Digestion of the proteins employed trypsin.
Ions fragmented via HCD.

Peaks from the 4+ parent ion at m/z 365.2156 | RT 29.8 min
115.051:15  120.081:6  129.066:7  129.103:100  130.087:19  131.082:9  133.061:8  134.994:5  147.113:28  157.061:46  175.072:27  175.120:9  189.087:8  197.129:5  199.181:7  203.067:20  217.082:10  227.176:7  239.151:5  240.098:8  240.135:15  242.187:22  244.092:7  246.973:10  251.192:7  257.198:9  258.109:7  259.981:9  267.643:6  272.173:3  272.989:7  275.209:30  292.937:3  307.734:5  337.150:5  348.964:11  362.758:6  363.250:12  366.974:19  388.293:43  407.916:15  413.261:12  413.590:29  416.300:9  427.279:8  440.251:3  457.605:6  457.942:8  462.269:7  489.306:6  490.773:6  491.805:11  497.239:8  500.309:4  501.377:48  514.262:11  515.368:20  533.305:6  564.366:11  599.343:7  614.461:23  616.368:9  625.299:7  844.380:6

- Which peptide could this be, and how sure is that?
  SDQKQEQLLLKK, probability 99%

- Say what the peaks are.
  129.103 y1-18
130.087 y1-17
147.113 y1
175.072 a2
203.067 b2
251.192 y4(2+)
257.198 y2-18
275.209 y2
307.734 y5(2+)
363.250 y6-17(2+)
388.293 y3
427.279 y7-18(2+)
457.605 y11(3+)
457.942 y11(3+) isotope
491.805 y8-17(2+)
501.377 y4
514.262 internal-QKQE
564.366 y9(2+)
614.461 y5
844.380 b7